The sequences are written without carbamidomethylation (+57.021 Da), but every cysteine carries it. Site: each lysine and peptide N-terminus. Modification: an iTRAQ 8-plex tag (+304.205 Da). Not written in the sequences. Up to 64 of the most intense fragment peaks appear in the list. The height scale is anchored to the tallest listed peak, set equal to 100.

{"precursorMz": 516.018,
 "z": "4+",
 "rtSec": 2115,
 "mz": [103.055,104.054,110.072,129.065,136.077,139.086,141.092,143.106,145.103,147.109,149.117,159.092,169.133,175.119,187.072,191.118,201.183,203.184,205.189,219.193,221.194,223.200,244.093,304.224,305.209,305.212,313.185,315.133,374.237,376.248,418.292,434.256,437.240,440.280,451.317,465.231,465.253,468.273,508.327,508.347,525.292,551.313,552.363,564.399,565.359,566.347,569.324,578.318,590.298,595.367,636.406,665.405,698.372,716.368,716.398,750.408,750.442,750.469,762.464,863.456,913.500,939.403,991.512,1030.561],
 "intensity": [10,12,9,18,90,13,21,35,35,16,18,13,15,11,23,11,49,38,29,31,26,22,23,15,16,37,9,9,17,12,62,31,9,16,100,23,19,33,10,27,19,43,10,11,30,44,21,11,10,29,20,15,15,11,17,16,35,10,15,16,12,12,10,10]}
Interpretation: YTFFAGENMTSGK [99%]
Chemical formula: C79[13C]14H141N21[15N]2O27S
Monoisotopic mass: 2060.0498 Da
Intensity explained: 32%
Backbone bonds with an ion: 8 of 12
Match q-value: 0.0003
Species: Felis catus
Ions assigned: [(451.317, "y1"), (136.077, "imm(Y)"), (551.313, "b2-H2O"), (305.212, "whole tag"), (468.273, "b1"), (595.367, "y3"), (508.347, "y2"), (569.324, "b2"), (716.398, "b3"), (440.280, "a1"), (863.456, "b4"), (698.372, "b3-H2O"), (104.054, "imm(M)"), (991.512, "b6")]

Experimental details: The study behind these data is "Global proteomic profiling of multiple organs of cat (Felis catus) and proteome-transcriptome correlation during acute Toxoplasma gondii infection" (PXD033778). Species of origin: Felis catus. Tissue lysed in urea/thiourea, trypsin digestion, 8-plex iTRAQ labelling, SCX into 20 fractions, nanoLC on C18, TripleTOF 5600 data-dependent acquisition. Recorded for this sample: time: 7 days post-infection. For digestion, trypsin was used. Recorded on TripleTOF 5600.